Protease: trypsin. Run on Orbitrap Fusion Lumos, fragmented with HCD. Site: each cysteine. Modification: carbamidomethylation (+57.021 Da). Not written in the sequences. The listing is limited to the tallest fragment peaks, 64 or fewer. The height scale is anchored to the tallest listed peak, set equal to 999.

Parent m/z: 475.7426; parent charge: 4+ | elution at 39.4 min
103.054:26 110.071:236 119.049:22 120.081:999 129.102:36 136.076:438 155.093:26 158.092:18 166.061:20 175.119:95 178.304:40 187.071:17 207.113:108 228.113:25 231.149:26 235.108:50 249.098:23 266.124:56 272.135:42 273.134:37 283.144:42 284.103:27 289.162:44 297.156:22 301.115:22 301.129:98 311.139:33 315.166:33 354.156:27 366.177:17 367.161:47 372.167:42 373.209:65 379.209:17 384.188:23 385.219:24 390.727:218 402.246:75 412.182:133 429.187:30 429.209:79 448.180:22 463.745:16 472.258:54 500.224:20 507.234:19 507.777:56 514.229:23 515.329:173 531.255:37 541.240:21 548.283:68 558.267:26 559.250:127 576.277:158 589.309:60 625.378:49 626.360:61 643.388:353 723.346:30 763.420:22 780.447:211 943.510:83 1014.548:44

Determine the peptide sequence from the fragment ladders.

A precursor at m/z 475.7426 with charge 4+ means a neutral mass of 1898.941 Da.

y ions, from the C-terminus, starting at water plus a proton (19.018):
y1 175.119: +156.101 = R
y2 289.162: +114.043 = N
y3 402.246: +113.084 = L/I
y4 515.329: +113.083 = L/I
y5 643.388: +128.059 = Q
y6 780.447: +137.059 = H
y7 943.510: +163.063 = Y
y8 1014.548: +71.038 = A
What remains between the final y ion and the whole peptide (MH+)? 885.40 = a gap, left open

b series, N-terminal end first, starting from the mass of a proton (1.007):
b 315.166: +314.159 = possibly K + W (order not shown)
b 429.209: +114.043 = N
b 576.277: +147.068 = F
b 723.346: +147.069 = F

b 723.346 plus y 1014.548 differs from the neutral mass plus two protons by 163.06 = Y

Reading, N- to C-terminus: <gap 314.159>NFFYAYHQLLNR (unresolved stretches are given as masses). L stands for leucine or isoleucine, which have the same mass.

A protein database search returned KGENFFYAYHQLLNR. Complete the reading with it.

314.159 Da is KGE, whose residues add up to 314.159.
Peptide mass: 1898.943 Da (calculated).

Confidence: firm, 99%
Fragment annotation: 175.119 = y1 +R, 289.162 = y2 +N, 402.246 = y3 +L, 515.329 = y4 +L, 643.388 = y5 +Q, 780.447 = y6 +H, 390.727 = y6²⁺, 943.510 = y7 +Y, 472.258 = y7²⁺, 1014.548 = y8 +A, 507.777 = y8²⁺, 589.309 = y9²⁺ +Y, 315.166 = b3 +KGE, 429.209 = b4 +N, 576.277 = b5 +F, 723.346 = b6 +F, 158.092 = y1-NH3, 272.135 = y2-NH3, 385.219 = y3-NH3, 626.360 = y5-NH3, 763.420 = y6-NH3, 463.745 = y7-NH3²⁺, 297.156 = b3-H2O, 412.182 = b4-NH3, 558.267 = b5-H2O, 559.250 = b5-NH3, 548.283 = a5, 187.071 = internal GE, 207.113 = internal YA-CO, 235.108 = internal YA, 266.124 = internal HQ, 273.134 = internal YH-CO, 283.144 = internal FY-CO, 301.115 = internal GEN, 301.129 = internal YH, 311.139 = internal FY, 372.167 = internal AYH, 379.209 = internal HQL, 429.187 = internal YHQ, 448.180 = internal GENF, 500.224 = internal AYHQ, 110.071 = Imm-H, 120.081 = Imm-F, 136.076 = Imm-Y